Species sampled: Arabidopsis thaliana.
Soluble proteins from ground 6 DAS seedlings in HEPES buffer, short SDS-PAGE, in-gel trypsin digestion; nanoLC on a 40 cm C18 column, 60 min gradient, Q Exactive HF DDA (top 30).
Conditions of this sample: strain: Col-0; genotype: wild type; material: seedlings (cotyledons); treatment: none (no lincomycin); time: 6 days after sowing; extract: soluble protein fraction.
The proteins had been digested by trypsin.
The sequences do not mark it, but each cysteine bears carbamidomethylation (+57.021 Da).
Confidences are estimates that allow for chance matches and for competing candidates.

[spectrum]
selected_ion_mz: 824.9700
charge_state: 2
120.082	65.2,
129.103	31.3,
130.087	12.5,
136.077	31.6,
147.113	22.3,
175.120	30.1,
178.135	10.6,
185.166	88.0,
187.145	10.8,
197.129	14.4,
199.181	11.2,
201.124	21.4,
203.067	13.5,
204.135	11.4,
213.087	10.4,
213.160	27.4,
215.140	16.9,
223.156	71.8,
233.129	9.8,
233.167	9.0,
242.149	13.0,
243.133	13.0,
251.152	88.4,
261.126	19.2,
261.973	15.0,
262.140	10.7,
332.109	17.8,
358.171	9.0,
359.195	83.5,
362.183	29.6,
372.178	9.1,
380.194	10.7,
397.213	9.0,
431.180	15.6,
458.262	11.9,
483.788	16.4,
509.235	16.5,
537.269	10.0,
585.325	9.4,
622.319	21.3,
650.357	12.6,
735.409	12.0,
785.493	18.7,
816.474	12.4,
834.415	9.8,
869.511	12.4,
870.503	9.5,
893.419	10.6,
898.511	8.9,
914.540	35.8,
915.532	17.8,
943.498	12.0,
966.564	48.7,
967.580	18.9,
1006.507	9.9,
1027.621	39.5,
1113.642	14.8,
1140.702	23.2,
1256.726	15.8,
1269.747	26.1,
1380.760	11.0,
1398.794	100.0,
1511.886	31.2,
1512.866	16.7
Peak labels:
y1 +R: 175.120
y7: 785.493
y8 +E: 914.540
y9 +L: 1027.621
y10 +L: 1140.702
y11 +E: 1269.747
y12 +E: 1398.794
y13 +L: 1511.886
b2 +HL: 251.152
b3 +E: 380.194
b4 +E: 509.235
b5 +L: 622.319
b6 +L: 735.409
b3-18: 362.183
a2: 223.156
LEE internal: 372.178
Possible identities:
1) HLEELLEELIAIAR (99%)
Modified residues: none; Calculated mass: 1647.9196 Da; Intensity explained: 38%; Bonds covered: 8 of 13; Protein: 2-dehydro-3-deoxyphosphooctonate aldolase 1 (KDSA1, Q9AV97); Residues: 260-273; Protein's organism: Arabidopsis thaliana; Neutral mass: 1647.925 Da; Residues whose order the peaks leave open: E8-A13